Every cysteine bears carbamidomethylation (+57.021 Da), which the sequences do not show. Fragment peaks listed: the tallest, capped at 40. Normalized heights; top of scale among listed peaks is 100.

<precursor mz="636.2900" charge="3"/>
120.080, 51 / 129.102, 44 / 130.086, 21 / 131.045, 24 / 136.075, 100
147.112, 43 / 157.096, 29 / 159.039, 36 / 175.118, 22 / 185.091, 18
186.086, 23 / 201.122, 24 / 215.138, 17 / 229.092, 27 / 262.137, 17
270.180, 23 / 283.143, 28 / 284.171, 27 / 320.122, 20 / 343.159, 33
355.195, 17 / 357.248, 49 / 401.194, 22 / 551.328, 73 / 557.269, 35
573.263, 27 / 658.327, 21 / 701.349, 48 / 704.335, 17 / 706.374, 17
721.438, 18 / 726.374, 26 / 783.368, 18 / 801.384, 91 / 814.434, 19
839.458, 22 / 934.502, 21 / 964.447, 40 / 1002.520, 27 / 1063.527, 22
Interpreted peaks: imm. F 120.080 | y1-H2O 129.102 | y1-NH3 130.086 | a1 131.045 | imm. Y 136.075 | y1 147.112 | int. PS-CO 157.096 | b1 159.039 | int. PS 185.091 | y2 284.171 | int. PSVA 355.195 | y7 2+ 401.194 | y5 557.269 | y6 704.335 | y7-H2O 783.368 | y7 801.384 | y8 964.447 | y9 1063.527
Call: [+43.0058]-DEPSVAAMVYPFTGDHK, 99%
Calculated monoisotopic mass: 1905.8567 Da; Mass error: -4.5 ppm; Matched intensity: 52%; Backbone bonds with an ion: 8 of 16; Residues the ladder does not order: E2-M8, T13-D15

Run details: The sample is from Homo sapiens. Cleavage enzyme: trypsin. Spectra were acquired by HCD fragmentation.